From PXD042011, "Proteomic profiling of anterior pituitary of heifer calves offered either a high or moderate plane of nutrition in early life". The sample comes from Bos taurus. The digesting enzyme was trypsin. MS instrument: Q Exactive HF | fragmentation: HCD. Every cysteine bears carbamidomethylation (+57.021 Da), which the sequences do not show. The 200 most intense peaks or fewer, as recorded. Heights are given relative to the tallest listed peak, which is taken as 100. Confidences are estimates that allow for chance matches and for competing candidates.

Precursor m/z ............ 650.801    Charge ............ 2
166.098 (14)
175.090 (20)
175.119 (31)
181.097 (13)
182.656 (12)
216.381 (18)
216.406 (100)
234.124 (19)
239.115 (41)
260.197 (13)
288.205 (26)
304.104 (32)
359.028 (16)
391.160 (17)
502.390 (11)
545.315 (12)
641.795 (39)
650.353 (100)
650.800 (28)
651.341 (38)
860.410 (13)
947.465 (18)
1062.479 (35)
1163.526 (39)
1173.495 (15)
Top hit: HTDSWEQELR (very strong)
Modified residues: none | Formula: C55H81N17O20 | Theoretical neutral mass: 1299.5844 Da | Matched intensity: 39% | Cleavages seen: 7 of 9 | From protein: Proline, glutamate and leucine rich protein 1 (PELP1, E1BDV5) | Location: 357-366 | Neutral mass: 1299.587 Da | Order not fixed by the main ion series: W5-E6, Q7-E8
Peak identities: 175.119: y1, 239.115: b2, 288.205: y2, 545.315: y4, 641.795: precursor-H2O^2, 650.800: precursor^2, 860.410: y6, 947.465: y7, 1062.479: y8, 1163.526: y9